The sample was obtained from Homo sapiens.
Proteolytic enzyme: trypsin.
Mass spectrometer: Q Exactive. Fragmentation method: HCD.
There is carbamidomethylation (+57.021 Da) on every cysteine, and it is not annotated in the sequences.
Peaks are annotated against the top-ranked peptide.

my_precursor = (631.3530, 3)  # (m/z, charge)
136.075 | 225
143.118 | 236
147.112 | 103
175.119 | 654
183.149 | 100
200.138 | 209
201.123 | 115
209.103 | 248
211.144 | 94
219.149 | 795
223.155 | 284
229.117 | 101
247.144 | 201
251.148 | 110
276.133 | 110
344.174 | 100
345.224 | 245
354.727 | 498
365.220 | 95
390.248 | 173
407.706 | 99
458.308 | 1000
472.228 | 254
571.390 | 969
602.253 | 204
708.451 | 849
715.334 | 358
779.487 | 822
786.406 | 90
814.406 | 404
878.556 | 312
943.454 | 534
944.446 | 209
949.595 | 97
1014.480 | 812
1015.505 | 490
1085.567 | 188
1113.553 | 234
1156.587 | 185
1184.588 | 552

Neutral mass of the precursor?
Applying (m/z − 1.00728) × 3 yields 1891.037 Da.

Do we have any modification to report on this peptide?
No modifications to list.

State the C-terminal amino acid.
That is arginine (R).

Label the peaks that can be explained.
y1 (175.119); int(DL-CO) (201.123); int(AH) (209.103); int(HI-CO) (223.155); int(DL) (229.117); int(HI) (251.148); y3 (345.224); y6²⁺ (354.727); y7²⁺ (390.248); b7²⁺ (407.706); y4 (458.308); b8²⁺ (472.228); y5 (571.390); b5 (602.253); y6 (708.451); b6 (715.334); y7 (779.487); a7 (786.406); b7 (814.406); y8 (878.556); b8 (943.454); y9 (949.595); b9 (1014.480); b10 (1113.553); a11 (1156.587); b11 (1184.588)

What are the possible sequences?
DSQRDLVEAVAHILGIR
ID confidence: 0.99

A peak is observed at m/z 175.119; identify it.
m/z 175.119 is due to y1, that is, the last residue (R), charge 1+.

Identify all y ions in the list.
y1, y3, y4, y5, y6, y7, y8 and y9.

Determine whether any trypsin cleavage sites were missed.
1 missed, following R4.

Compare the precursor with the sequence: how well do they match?
The deviation from the calculated m/z of 631.3498 is +5.1 ppm.